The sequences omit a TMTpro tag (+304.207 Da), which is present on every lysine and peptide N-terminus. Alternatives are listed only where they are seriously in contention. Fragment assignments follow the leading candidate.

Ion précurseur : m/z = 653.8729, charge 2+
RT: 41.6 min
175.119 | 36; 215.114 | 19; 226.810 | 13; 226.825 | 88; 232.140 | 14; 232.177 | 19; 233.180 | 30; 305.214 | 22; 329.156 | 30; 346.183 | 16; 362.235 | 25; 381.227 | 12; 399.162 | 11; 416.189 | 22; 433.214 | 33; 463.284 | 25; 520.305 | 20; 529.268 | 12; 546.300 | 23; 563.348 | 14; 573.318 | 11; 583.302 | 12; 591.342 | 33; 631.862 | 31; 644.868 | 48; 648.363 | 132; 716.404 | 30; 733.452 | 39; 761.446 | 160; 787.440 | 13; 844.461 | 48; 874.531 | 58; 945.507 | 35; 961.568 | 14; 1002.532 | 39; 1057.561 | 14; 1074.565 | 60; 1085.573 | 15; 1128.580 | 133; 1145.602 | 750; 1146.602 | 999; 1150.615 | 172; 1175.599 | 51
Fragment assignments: y(1) at 175.119, y(2)-NH3 at 215.114, y(2) at 232.140, cleaved tag at 305.214, y(3)-NH3 at 329.156, y(3) at 346.183, b(1) at 362.235, y(4)-NH3 at 416.189, y(4) at 433.214, b(2) at 463.284, b(3) at 520.305, y(5)-NH3 at 529.268, y(5) at 546.300, a(4) at 563.348, b(4) at 591.342, parent-H2O^2+ at 644.868, b(5) at 648.363, y(7) at 716.404, a(6) at 733.452, b(6) at 761.446, y(8) at 787.440, y(9) at 844.461, b(7) at 874.531, y(10) at 945.507, b(8) at 961.568
Putative peptide: GTGAGIISNGR
Assignment confidence: very strong
Modifications: only the fixed ones
Formula: C48[13C]7H96N16[15N]2O18
Calculated mass: 1305.7326 Da
Error: -1.0 ppm
Matched intensity: 27%
Bond coverage: 10 of 10
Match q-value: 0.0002
Measured neutral mass: 1305.731 Da
Order taken from the database: none

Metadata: Proteins were digested with trypsin. Measured on Orbitrap Fusion Lumos.